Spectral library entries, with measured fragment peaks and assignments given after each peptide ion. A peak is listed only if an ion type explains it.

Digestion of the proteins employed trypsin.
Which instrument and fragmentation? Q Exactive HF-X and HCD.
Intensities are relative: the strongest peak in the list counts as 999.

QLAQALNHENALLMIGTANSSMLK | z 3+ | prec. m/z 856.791
129.104,161 (y_1-H2O)
147.115,186 (y_1)
214.158,225 (a_2)
242.153,190 (b_2)
260.200,130 (y_2)
313.193,131 (b_3)
560.287,147 (b_10++)
586.801,330 (b_11-H2O++)
587.295,428 (b_11-NH3++)
595.807,743 (b_11++)
643.342,230 (b_12-H2O++)
643.840,245 (b_12-NH3++)
652.349,480 (b_12++)
679.352,183 (y_6)
699.888,141 (b_13-H2O++)
700.392,141 (b_13-H2O++ isotope)
708.892,226 (b_13++)
750.388,196 (y_7)
851.442,215 (y_8)
908.461,999 (y_9)
1021.548,423 (y_10)
1152.589,426 (y_11)
1173.569,122 (b_11-NH3)
1265.682,180 (y_12)
Probability: 99%

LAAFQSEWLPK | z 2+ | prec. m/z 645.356
101.073,109 (imm Q)
120.082,421 (imm F)
129.104,157 (y_1-H2O)
130.088,62 (y_1-NH3)
147.115,172 (y_1)
157.136,595 (a_2)
159.093,108 (imm W)
185.131,999 (b_2)
191.120,254 (int. AF-CO)
211.147,94 (int. LP)
219.116,120 (int. AF)
226.158,99 (y_2-H2O)
244.169,819 (y_2)
256.169,453 (b_3)
276.137,128 (int. FQ)
357.254,158 (y_3)
403.166,138 (int. SEW)
435.235,60 (y_7-H2O++)
516.252,63 (int. SEWL)
517.774,57 (y_8++)
543.334,120 (y_4)
672.382,67 (y_5)
759.413,421 (y_6)
870.447,134 (y_7-NH3)
887.473,317 (y_7)
1034.543,243 (y_8)
1105.581,295 (y_9)
1176.622,88 (y_10)
Probability: 99%

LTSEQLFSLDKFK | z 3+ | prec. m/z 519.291
101.073,318 (imm Q)
120.082,999 (imm F)
129.104,438 (y_1-H2O)
130.088,173 (y_1-NH3)
147.115,335 (y_1)
171.079,150 (int. TS-H2O)
187.146,734 (a_2)
189.089,322 (int. TS)
197.131,138 (b_2-H2O)
215.142,369 (b_2)
217.084,271 (int. SE)
240.101,111 (int. EQ-H2O)
244.132,183 (int. DK)
258.111,168 (int. EQ)
294.185,231 (y_2)
345.145,528 (int. SEQ)
422.282,294 (y_3)
446.192,137 (int. TSEQ)
458.233,125 (int. SEQL)
537.309,299 (y_4)
554.319,128 (y_9-H2O++)
554.816,217 (y_9-NH3++)
559.279,170 (b_5)
563.327,105 (y_9++)
618.841,103 (y_10-H2O++)
650.396,215 (y_5)
671.364,360 (y_11++)
721.889,318 (y_12++)
737.428,854 (y_6)
884.498,822 (y_7)
997.583,411 (y_8)
1125.648,143 (y_9)
Probability: 99%